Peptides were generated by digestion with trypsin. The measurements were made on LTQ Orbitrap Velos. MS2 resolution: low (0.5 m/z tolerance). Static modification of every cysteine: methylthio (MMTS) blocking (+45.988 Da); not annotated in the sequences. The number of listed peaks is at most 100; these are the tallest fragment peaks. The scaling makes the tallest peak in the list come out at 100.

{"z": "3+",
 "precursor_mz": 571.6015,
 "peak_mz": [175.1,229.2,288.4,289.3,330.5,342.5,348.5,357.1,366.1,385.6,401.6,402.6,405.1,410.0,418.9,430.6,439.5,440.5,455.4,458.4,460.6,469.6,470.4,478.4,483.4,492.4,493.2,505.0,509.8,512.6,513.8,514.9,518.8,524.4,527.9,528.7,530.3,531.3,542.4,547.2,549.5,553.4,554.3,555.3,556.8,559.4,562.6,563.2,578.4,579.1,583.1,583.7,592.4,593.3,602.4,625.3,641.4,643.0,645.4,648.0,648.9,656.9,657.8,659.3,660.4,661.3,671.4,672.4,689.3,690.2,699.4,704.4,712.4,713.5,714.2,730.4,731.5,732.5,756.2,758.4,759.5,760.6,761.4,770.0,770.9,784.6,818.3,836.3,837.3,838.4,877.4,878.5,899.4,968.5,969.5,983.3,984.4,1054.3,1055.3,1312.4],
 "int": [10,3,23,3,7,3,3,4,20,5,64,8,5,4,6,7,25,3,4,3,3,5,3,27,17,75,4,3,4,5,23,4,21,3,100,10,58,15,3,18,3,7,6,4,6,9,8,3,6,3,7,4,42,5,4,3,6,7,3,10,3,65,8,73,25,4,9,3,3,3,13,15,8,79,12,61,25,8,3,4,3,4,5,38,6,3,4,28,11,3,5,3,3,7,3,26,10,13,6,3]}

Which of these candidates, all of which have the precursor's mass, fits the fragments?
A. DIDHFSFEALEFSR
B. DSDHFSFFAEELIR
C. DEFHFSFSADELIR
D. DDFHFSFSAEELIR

Answer: B (DSDHFSFFAEELIR). Count of matched b and y ions: 4 for A, 27 for B, 14 for C and 18 for D.

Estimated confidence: confident
Ion assignments:
ion	m/z
y1	175.1
y2	288.4
y3	401.6
y4	530.3
y5	659.3
y6	730.4
y7	877.4
y7++	439.5
b5	602.4
b7	836.3
b8	983.3
b8++	492.4
b9	1054.3
b9++	527.9
b10++	592.4
b11	1312.4
b11++	656.9
b12++	713.5
b13++	770.0
y5-H2O	641.4
y6-H2O	712.4
b8-H2O++	483.4
b9-H2O++	518.8
b11-H2O++	648.0
b12-H2O++	704.4
y3 M+1	402.6
y4 M+1	531.3
y5 M+1	660.4
y6 M+1	731.5
b7 M+1	837.3
y7 M+1	878.5
b8 M+1	984.4
b9 M+1	1055.3